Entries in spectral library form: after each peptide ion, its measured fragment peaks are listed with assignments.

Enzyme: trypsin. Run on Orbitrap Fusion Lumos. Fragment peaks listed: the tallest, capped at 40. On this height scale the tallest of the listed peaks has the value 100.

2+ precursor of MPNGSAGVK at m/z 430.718
[729.388, 100%] [y_8+] [232.111, 76%] [632.336, 54%] [y_7+] [599.303, 44%] [104.053, 33%] [immonium M]
[147.113, 26%] [y_1+] [518.293, 24%] [y_6+] [215.085, 22%] [436.241, 22%] [136.076, 21%]
[129.102, 20%] [y_1-H2O+] [133.043, 17%] [356.684, 17%] [y_8-NH3++] [248.160, 16%] [130.086, 16%] [y_1-NH3+]
[349.208, 14%] [187.144, 12%] [615.311, 10%] [y_7-NH3+] [331.197, 10%] [260.106, 10%]
[187.090, 9%] [141.102, 9%] [303.203, 9%] [y_3+] [212.103, 8%] [internal PN] [374.240, 8%] [y_4+]
[698.372, 7%] [555.287, 7%] [334.140, 6%] [581.292, 5%] [467.188, 5%]
[230.150, 5%] [201.105, 5%] [a_2+] [594.298, 5%] [583.283, 5%] [169.097, 4%]
[214.100, 4%] [161.038, 4%] [251.102, 4%] [272.121, 4%] [461.272, 4%] [y_5+]
Confidence in the match: 99%

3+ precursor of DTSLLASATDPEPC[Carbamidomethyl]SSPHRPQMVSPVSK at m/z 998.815
[2019.969, 100%] [y_18+] [1793.873, 66%] [y_16+] [286.103, 32%] [b_3-H2O+] [399.186, 23%] [b_4-H2O+] [268.093, 21%]
[430.266, 18%] [y_4+] [2465.158, 16%] [y_23+] [2394.118, 14%] [y_22+] [1362.730, 12%] [y_12+] [417.197, 12%] [b_4+]
[517.297, 12%] [y_5+] [234.144, 11%] [y_2+] [972.517, 10%] [y_9+] [304.113, 9%] [b_3+] [1775.852, 8%] [y_16-H2O+]
[2002.957, 8%] [y_18-NH3+] [2578.241, 7%] [y_24+] [284.159, 7%] [internal VSP] [217.082, 6%] [b_2+] [2134.976, 6%]
[199.071, 6%] [b_2-H2O+] [2236.031, 5%] [y_20+] [530.281, 5%] [b_5+] [1128.610, 5%] [y_10+] [1503.685, 5%]
[2307.073, 5%] [y_21+] [371.191, 5%] [internal SPVS] [1048.459, 4%] [227.102, 4%] [internal PE] [935.532, 4%]
[780.876, 4%] [1536.791, 4%] [y_14+] [1794.853, 4%] [375.150, 3%] [internal SATD] [992.471, 3%]
[314.207, 3%] [internal SLL] [1364.682, 3%] [357.142, 3%] [1891.879, 3%] [201.123, 3%] [internal SL]
Confidence in the match: 99%